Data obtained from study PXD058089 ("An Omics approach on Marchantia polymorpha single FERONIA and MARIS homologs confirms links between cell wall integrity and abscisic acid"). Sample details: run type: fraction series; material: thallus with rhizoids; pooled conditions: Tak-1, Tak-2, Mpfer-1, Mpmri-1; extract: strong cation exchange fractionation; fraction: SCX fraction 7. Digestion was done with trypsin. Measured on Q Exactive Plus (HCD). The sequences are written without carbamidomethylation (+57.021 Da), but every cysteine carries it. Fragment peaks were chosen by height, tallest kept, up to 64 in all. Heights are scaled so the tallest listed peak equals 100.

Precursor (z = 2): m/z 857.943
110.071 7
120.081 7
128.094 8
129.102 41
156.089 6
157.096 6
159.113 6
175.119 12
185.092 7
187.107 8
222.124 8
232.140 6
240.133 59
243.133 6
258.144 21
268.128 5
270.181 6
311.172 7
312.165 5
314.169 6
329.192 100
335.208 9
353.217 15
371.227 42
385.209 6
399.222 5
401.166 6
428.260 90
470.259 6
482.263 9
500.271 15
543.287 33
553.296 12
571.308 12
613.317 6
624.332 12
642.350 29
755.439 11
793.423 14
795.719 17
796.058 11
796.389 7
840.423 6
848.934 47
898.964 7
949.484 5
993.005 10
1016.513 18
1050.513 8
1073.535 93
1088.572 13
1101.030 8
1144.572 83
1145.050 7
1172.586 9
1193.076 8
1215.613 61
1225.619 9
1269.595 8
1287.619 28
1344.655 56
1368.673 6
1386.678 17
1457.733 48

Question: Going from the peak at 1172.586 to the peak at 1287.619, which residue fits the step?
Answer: Peak-to-peak difference 115.033; matches aspartate (D), residue mass 115.027.

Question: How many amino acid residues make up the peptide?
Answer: Residue count: 16.

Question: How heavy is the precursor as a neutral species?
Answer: 1713.871 Da. Working: subtract the proton mass 1.00728 from the m/z, then multiply by 2.

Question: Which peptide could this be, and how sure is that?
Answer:
#1 EKLEAAGCTLVDVPGR (very strong, 99%)

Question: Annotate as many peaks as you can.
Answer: 175.12 = y(1), 232.14 = y(2), 240.13 = b(2)-H2O, 243.13 = internal-LE, 258.14 = b(2), 312.17 = y(3)-NH3, 314.17 = internal-LEA, 329.19 = y(3), 353.22 = b(3)-H2O, 371.23 = b(3), 385.21 = internal-LEAA, 428.26 = y(4), 482.26 = b(4)-H2O, 500.27 = b(4), 543.29 = y(5), 553.30 = b(5)-H2O, 571.31 = b(5), 624.33 = b(6)-H2O, 642.35 = b(6), 755.44 = y(7), 793.42 = y(15)^2, 848.93 = parent-H2O^2, 1016.51 = y(9), 1073.54 = b(10), 1144.57 = y(11), 1172.59 = b(11), 1215.61 = y(12), 1287.62 = b(12), 1344.66 = y(13), 1368.67 = b(13)-H2O, 1386.68 = b(13), 1457.73 = y(14)

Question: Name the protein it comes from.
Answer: Large ribosomal subunit protein uL15/eL18 domain-containing protein (AXG93_1864s1060, A0A176WPF5), residues 223 to 238.

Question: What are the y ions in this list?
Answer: y1, y2, y3, y4, y5, y7, y9, y11, y12, y13, y14 and y15.

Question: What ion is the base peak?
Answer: Identity of m/z 329.192: y(3) - the last 3 residues (PGR), charge 1+.